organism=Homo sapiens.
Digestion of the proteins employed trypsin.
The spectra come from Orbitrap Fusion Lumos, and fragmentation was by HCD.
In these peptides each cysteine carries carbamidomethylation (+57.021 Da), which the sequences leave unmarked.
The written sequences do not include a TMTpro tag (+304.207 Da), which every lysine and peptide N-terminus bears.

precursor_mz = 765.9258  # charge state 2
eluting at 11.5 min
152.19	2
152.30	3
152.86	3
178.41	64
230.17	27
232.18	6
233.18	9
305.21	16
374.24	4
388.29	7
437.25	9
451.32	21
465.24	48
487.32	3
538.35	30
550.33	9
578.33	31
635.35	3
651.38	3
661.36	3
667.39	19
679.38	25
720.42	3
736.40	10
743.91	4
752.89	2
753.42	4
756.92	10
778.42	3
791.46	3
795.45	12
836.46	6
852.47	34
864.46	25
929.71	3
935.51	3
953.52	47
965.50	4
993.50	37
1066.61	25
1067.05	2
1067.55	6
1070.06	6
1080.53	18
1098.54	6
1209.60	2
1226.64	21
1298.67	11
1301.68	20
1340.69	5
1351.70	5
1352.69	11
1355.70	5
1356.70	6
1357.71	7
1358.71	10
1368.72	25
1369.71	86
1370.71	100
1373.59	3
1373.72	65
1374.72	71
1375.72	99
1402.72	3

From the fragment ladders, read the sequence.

Charge 2+ and m/z 765.9258 put the neutral mass of the precursor at 1529.837 Da.

Beginning at water plus a proton (19.018), read the y ions from the C-terminus:
y1 451.32: +432.30 = K(+304.21)
y2 538.35: +87.03 = S
y3 667.39: +129.04 = E
y4 795.45: +128.06 = Q
y5 852.47: +57.02 = G
y6 953.52: +101.05 = T
y7 1066.61: +113.09 = L/I
From: last y ion; to: whole peptide (MH+); difference: 464.23 = C(+57.02) with the terminal +304.21

b fragments, read from the N-terminus, starting with one proton (1.007):
b1 465.24: +464.23 = C(+57.02) with the terminal +304.21
b2 578.33: +113.09 = L/I
b3 679.38: +101.05 = T
b4 736.40: +57.02 = G
b5 864.46: +128.06 = Q
b6 993.50: +129.04 = E
b7 1080.53: +87.03 = S
From the end of the b ladder to the whole peptide (MH+, less water): 432.30 = K(+304.21)

Record: peptide CITGQESK, matched; mass 1529.837 Da, calculated. Note that the steps do not separate L from I.

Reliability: 0.99
Labelled peaks: 465.24 [b1] | 953.52 [y6] | 993.50 [b6] | 852.47 [y5] | 578.33 [b2] | 538.35 [y2] | 1066.61 [y7] | 864.46 [b5] | 679.38 [b3] | 451.32 [y1] | 667.39 [y3] | 1080.53 [b7] | 305.21 [tag ion] | 795.45 [y4] | 756.92 [parent-H2O^2+] | 736.40 [b4] | 550.33 [a2] | 437.25 [a1] | 836.46 [a5] | 965.50 [a6] | 778.42 [y4-NH3] | 661.36 [b3-H2O] | 935.51 [y6-H2O] | 651.38 [a3]